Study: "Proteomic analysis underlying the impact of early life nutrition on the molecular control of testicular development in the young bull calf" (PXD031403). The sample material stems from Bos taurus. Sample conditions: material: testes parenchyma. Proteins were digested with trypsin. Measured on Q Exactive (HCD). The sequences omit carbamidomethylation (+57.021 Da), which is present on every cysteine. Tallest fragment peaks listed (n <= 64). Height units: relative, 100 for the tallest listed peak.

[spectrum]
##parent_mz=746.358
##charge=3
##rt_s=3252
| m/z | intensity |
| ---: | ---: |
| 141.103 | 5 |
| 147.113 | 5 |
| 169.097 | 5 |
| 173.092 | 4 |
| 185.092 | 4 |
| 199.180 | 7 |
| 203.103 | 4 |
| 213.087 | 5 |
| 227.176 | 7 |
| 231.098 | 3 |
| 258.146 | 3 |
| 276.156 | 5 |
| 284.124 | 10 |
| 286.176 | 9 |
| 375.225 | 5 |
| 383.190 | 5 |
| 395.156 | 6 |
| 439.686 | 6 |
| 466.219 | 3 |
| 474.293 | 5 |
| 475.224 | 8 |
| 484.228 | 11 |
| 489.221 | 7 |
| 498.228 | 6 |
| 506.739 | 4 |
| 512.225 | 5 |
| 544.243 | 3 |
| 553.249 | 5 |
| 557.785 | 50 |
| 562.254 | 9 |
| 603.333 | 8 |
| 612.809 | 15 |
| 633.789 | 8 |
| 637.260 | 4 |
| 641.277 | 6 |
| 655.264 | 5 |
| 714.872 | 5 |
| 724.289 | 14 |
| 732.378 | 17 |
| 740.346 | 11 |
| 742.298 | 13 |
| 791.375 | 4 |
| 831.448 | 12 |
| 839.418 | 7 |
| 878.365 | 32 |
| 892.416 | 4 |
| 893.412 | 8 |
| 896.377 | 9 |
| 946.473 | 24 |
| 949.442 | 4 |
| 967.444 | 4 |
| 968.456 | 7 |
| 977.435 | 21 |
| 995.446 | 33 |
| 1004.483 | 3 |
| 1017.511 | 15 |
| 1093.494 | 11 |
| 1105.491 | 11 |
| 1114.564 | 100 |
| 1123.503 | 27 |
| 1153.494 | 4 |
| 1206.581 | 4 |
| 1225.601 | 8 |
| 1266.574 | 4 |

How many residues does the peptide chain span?
Its length is 21 residues.

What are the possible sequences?
- ETGTEHSPGVQPADVEEVVEK: almost certain

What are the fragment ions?
int PA-CO 141.103, y1 147.113, int PA 169.097, int SP 185.092, a2 203.103, b2-H2O 213.087, b2 231.098, y2-H2O 258.146, y2 276.156, int PAD 284.124, y3 375.225, int PADV 383.190, b9-H2O++ 439.686, y4 474.293, b10-H2O++ 489.221, b10++ 498.228, b11-H2O++ 553.249, y10++ 557.785, b11++ 562.254, y5 603.333, y11-H2O++ 612.809, b6-H2O 637.260, int PADVEE 641.277, b6 655.264, b7-H2O 724.289, y6 732.378, b7 742.298, y7 831.448, b9-H2O 878.365, b9 896.377, y8 946.473, a10 967.444, b10-H2O 977.435, b10 995.446, y9 1017.511, b11-H2O 1105.491, y10 1114.564, b11 1123.503, y11-NH3 1225.601
Another precursor seems to contribute: TALINSTGEEVAMR (2+, m/z 746.38): b2 173.092, b3 286.176, y7 791.375, y8 892.416, y10 1093.494, y11 1206.581